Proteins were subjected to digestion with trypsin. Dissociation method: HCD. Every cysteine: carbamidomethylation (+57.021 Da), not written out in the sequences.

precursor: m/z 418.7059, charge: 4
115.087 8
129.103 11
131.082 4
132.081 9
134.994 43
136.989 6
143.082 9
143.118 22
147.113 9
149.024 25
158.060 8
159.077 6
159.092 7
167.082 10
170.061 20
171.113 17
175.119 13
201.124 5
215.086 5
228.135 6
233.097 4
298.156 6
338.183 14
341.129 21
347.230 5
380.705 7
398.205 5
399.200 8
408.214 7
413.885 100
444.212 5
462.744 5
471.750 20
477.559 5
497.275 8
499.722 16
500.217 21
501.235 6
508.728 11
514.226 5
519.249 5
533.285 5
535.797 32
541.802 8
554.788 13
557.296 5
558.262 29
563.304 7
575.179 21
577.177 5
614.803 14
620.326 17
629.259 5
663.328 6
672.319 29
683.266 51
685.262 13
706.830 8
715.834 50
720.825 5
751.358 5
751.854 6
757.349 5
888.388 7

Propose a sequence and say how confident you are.
VAASN[Deamidated]IVQMKDDHDK
How sure: 99%
Alternative assignments: none

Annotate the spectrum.
y1: 147.113
y3: 399.200
y4: 514.226
y5: 629.259
y6: 757.349
y7: 888.388
y8 2+: 508.728
y9 2+: 558.262
y10 2+: 614.803
y11 2+: 672.319
y12 2+: 715.834
y12 3+: 477.559
y13 2+: 751.358
y13 3+: 501.235
b2: 171.113
b5: 444.212
b6: 557.296
y1-H2O: 129.103
y8-H2O 2+: 499.722
y8-NH3 2+: 500.217
y12-H2O 2+: 706.830
a2: 143.118
y13 2+ M+1: 751.854

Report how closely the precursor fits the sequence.
By calculation the m/z is 418.7056, which means an error of +0.7 ppm.

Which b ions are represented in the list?
b2, b5 and b6.